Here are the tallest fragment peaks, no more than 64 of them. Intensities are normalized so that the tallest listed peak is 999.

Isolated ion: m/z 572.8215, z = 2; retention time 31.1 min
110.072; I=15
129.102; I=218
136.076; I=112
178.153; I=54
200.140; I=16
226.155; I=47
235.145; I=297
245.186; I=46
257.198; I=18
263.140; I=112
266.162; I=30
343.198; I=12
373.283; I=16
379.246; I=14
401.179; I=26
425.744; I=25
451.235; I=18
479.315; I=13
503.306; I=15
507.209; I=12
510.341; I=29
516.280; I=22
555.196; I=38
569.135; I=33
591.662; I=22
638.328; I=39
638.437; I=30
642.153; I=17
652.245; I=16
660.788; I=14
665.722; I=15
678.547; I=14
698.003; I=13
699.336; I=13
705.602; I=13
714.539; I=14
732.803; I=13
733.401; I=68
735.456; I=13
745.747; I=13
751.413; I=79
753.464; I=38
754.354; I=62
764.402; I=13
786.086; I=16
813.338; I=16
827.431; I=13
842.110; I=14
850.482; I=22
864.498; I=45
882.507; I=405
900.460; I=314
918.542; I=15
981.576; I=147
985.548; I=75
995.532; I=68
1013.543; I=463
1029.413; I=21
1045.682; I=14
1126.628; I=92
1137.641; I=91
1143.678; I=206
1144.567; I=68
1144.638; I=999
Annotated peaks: y2 (245.186); y3 (373.283); y4 (510.341); y5 (638.437); y6 (753.464); y7 (882.507); y8 (981.576); b2 (263.140); b4 (507.209); b7 (900.460); b8 (1013.543); y6-H2O (735.456); y7-H2O (864.498); b6-H2O (754.354); b8-H2O (995.532); a2 (235.145); a8 (985.548); precursor (1144.638); int(KH) (266.162); int(HKI) (379.246); immonium H (110.072); immonium Y (136.076)
Best candidate: YVEDKHKIL
P(correct): 99%
Modified residues: none | Chemical formula: C53H85N13O15 | Monoisotopic mass: 1143.6288 Da | Precursor error: -0.3 ppm | Intensity explained: 69% | Bond coverage: 8 of 8 | Organism: Homo sapiens | Observed mass: 1143.628 Da

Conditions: The sample under study is from Homo sapiens. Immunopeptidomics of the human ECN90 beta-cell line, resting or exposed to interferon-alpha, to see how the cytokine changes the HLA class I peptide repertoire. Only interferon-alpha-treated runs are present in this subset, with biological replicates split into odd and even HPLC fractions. HLA-I immunoprecipitation with W6/32 antibody, peptides eluted in 10% acetic acid, fractionated by RP-HPLC (odd/even pools), analysed on Ultimate 3000 RSLCnano with Fusion Lumos, C18 column, DDA, label-free. Sample preparation did not include digestion with a protease.